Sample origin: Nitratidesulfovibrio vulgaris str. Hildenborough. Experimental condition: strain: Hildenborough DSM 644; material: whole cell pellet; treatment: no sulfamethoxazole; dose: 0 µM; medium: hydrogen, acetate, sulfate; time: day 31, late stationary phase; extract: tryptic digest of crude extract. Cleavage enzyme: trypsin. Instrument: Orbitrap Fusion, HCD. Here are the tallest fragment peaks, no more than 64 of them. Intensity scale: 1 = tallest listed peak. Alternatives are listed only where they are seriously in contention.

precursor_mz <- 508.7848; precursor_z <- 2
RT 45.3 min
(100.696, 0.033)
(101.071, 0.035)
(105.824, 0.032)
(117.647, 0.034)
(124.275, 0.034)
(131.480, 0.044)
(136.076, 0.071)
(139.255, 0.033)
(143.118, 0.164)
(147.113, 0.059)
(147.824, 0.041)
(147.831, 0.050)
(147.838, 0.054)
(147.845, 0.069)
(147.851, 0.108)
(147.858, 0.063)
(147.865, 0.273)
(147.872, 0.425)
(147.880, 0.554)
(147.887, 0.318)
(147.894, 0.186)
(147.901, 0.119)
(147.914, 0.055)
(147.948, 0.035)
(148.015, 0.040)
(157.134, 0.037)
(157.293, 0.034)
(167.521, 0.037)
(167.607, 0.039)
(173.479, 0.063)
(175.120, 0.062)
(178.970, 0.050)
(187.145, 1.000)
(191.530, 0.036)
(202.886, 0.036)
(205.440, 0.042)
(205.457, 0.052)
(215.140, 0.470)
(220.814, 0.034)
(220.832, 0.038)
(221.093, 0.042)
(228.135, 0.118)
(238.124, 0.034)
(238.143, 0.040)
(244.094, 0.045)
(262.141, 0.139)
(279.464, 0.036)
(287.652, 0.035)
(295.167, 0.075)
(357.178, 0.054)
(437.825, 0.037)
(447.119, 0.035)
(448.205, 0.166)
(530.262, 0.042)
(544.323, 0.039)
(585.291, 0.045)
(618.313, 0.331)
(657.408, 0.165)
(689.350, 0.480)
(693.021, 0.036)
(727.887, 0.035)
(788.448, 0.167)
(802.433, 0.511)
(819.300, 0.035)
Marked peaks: 147.113 -> y1, 262.141 -> y2, 448.205 -> y4, 618.313 -> y6, 689.350 -> y7, 802.433 -> y8, 215.140 -> b2, 187.145 -> a2, 357.178 -> internal GIGE
Proposed peptides:
#1 TLIAGIGEDK - 0.99
Error: +0.1 ppm
Intensity explained: 42%
Cleavages seen: 6 of 9
Protein: High-molecular-weight cytochrome c (hmcA, P24092)
Organism: Nitratidesulfovibrio vulgaris
Residues whose order the peaks leave open: T1-L2, G5-I6, G7-E8
Apparently also in the isolation window: GAVMLQIQR (2+, m/z 508.29): 175.120 -> y1, 228.135 -> b3, 544.323 -> y4, 657.408 -> y5, 788.448 -> y6